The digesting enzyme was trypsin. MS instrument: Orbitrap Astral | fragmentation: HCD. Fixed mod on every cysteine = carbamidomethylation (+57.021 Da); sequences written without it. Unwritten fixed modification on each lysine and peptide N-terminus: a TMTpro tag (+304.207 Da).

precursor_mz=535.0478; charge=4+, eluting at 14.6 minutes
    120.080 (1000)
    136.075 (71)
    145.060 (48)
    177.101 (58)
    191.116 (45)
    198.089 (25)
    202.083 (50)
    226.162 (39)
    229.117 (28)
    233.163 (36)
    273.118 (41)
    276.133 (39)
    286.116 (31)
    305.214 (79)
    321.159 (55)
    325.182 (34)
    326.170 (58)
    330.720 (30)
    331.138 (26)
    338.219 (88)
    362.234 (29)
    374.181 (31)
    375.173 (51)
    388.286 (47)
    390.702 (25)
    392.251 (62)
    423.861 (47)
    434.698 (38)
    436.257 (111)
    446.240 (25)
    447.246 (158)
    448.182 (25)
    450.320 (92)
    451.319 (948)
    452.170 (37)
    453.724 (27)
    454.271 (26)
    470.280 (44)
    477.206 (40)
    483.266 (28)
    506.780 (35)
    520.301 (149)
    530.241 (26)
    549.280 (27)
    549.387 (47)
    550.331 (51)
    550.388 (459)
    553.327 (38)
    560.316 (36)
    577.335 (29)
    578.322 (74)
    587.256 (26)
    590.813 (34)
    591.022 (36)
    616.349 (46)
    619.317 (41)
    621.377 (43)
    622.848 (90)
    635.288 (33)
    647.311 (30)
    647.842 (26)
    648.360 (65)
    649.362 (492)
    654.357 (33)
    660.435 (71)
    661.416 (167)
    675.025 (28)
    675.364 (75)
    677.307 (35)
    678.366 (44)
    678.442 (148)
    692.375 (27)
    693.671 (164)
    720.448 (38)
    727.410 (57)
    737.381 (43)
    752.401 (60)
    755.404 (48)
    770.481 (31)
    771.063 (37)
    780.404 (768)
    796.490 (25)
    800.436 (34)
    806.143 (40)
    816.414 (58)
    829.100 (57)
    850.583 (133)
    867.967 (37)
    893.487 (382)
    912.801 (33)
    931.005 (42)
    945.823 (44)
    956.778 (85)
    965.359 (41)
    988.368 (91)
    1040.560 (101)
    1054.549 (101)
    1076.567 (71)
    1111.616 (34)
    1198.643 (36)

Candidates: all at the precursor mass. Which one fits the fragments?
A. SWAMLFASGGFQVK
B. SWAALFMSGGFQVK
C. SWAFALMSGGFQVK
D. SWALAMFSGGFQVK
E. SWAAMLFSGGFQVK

Which one? A, SWAMLFASGGFQVK. Totals of matched b and y ions: 13 for A, 9 for B, 9 for C, 9 for D and 9 for E.

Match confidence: 99%
Assignments:
451.319: y1
226.162: y1²⁺
550.388: y2
678.442: y3
470.280: y6²⁺
622.848: y9²⁺
392.251: b1
578.322: b2
649.362: b3
780.404: b4
893.487: b5
1040.560: b6
1198.643: b8
660.435: y3-H2O
661.416: y3-NH3
560.316: b2-H2O
550.331: a2
621.377: a3
145.060: internal SG
202.083: internal SGG
273.118: internal ASGG
276.133: internal FQ
120.080: immonium F
305.214: cleaved tag